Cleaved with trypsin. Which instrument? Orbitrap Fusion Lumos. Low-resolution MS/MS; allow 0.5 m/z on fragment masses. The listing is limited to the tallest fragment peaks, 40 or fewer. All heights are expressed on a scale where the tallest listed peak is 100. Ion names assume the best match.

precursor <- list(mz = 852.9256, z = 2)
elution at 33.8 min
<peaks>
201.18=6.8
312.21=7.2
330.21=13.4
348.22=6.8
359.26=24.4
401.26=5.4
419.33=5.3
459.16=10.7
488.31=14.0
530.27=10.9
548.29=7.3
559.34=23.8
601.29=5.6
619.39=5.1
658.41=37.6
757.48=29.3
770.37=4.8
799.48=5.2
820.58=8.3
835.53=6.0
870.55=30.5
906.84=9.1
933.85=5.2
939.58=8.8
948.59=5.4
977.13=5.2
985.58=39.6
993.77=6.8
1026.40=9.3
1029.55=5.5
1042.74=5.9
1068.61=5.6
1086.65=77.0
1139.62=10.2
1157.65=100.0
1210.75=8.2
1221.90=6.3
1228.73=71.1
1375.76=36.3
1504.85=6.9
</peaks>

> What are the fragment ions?
* 359.26 = y3
* 488.31 = y4
* 559.34 = y5
* 658.41 = y6
* 757.48 = y7
* 870.55 = y8
* 985.58 = y9
* 1086.65 = y10
* 1157.65 = y11
* 1228.73 = y12
* 1375.76 = y13
* 1504.85 = y14
* 201.18 = b2
* 330.21 = b3
* 548.29 = b5
* 619.39 = b6
* 835.53 = b8
* 948.59 = b9
* 1068.61 = y10-H2O
* 1139.62 = y11-H2O
* 1210.75 = y12-H2O
* 312.21 = b3-H2O
* 459.16 = b4-H2O
* 530.27 = b5-H2O
* 601.29 = b6-H2O
* 1029.55 = b10-H2O

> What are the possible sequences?
EAEFAATDLVVAEPSR 99%

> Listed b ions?
b2, b3, b5, b6, b8 and b9.

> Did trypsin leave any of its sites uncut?
No site was missed.

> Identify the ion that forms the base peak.
m/z 1157.65 is due to y11, that is, the last 11 residues (ATDLVVAEPSR), charge 1+.

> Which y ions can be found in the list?
y3, y4, y5, y6, y7, y8, y9, y10, y11, y12, y13 and y14.